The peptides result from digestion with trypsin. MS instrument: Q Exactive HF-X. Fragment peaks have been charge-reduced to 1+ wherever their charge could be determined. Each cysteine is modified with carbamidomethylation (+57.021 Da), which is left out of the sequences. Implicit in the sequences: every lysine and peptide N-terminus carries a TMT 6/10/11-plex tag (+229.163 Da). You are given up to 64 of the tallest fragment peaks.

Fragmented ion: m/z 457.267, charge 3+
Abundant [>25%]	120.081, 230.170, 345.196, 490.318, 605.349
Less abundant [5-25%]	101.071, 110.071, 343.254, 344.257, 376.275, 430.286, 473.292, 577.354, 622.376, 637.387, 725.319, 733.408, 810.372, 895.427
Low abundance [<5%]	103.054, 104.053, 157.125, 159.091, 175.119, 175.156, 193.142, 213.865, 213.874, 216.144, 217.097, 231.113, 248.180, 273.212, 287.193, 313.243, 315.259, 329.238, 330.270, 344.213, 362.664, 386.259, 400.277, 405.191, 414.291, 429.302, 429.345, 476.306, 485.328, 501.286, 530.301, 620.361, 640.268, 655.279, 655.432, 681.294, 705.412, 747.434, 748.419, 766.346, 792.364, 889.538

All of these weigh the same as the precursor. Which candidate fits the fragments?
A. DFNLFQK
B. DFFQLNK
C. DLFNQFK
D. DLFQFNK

D
Matched b and y fragment ions: 2 for A, 3 for B, 3 for C and 6 for D.

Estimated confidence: good
Interpreted peaks:
imm Q 101.071
imm F 120.081
cleaved tag 230.170
b1 345.196
y1 376.275
a2 430.286
y2-NH3 473.292
y2 490.318
a3 577.354
b3 605.349
y3-NH3 620.361
y3 637.387
a4 705.412
b4 733.408
y4-H2O 747.434
y4-NH3 748.419